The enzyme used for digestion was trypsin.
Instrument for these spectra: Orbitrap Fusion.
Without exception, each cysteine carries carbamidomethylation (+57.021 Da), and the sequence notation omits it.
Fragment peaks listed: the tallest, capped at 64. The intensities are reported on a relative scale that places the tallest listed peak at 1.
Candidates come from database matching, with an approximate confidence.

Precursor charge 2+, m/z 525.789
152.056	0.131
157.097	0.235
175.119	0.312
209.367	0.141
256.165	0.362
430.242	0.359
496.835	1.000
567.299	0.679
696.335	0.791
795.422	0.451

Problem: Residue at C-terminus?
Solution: Arginine, symbol R.

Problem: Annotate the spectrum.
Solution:
567.30: y(5)
256.17: b(3)
430.24: y(4)
175.12: y(1)
157.10: b(2)

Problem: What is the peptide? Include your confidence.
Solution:
- GVVVEHGPTR (prob. 0.99)

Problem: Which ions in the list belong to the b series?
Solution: b2 and b3.

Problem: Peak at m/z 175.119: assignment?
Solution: m/z 175.119 is assigned as y(1), that is, the last residue (R), charge 1+.